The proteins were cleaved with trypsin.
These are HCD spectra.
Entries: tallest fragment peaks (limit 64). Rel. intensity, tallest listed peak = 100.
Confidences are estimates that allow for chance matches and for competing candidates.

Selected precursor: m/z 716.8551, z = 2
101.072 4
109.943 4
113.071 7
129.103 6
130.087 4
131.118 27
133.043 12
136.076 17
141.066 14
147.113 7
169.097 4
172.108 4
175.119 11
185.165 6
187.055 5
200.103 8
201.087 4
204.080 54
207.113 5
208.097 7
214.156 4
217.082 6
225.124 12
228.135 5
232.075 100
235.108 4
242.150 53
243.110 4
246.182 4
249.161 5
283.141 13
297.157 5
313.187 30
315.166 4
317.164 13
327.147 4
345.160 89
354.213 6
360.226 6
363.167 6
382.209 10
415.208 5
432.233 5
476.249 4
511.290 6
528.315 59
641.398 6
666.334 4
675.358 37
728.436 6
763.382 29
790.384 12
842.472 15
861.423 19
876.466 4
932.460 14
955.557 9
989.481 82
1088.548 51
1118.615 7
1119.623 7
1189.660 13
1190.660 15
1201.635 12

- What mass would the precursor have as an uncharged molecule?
  The value is 1431.696 Da, the product of (m/z − 1.00728) and 2.

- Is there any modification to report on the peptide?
  Yes. Modification list: carbamidomethylation on C1.

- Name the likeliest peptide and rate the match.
  C[+57.0215]AIVGAADGSVWAR
How sure: very high, 99%
Alternatives: none

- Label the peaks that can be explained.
  a1 133.043; y1 175.119; internal GAA 200.103; a2 204.080; internal VGA 228.135; b2 232.075; a3 317.164; b3-18 327.147; b3 345.160; y3-17 415.208; y3 432.233; y6 675.358; y7 790.384; y8 861.423; y9 932.460; y10 989.481; y11 1088.548; y12 1201.635

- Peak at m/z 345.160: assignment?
  The ion b3 gives the peak at m/z 345.160; it corresponds to the first 3 residues (CAI), charge 1+.

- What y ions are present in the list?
  y1, y3, y6, y7, y8, y9, y10, y11 and y12.